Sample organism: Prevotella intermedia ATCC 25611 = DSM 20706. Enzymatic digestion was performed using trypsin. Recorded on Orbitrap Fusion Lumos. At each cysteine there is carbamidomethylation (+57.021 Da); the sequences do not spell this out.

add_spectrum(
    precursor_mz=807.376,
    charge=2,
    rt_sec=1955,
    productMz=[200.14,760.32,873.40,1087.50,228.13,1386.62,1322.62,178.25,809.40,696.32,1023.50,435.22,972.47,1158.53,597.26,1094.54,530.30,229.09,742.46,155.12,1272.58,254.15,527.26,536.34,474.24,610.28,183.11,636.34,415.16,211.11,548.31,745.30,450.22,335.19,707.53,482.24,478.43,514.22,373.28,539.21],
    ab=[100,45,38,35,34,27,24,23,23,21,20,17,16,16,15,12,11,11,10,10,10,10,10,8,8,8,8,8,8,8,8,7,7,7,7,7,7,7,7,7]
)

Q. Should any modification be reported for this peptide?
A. Yes, oxidation on M10 and deamidation on N11.

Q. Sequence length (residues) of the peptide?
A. Peptide length = 14 residues.

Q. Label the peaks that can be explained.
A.
200.14 a2
760.32 y6
873.40 y7
1087.50 y9
228.13 b2
1386.62 y12
1322.62 y12-CH4SO
809.40 y7-CH4SO
696.32 y6-CH4SO
1023.50 y9-CH4SO
972.47 y8
1158.53 y10
597.26 y5
1094.54 y10-CH4SO
229.09 int NN
1272.58 y11
527.26 b5
415.16 int NNAD
211.11 b2-NH3
450.22 y4
335.19 y3
539.21 int IYM[+15.9949]N[+0.9840]

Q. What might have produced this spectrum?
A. NINNADVIYM[+15.9949]N[+0.9840]STK [0.99]

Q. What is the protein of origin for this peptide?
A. TonB-dependent receptor (CUC04_01990, A0A2G9IFD4), residues 677 to 690; it is shared, with other genes numbering 13.

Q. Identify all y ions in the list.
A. y3, y4, y5, y6, y7, y8, y9, y10, y11 and y12.

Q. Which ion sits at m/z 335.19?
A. The m/z 335.19 peak is y3, meaning the last 3 residues (STK), charge 1+.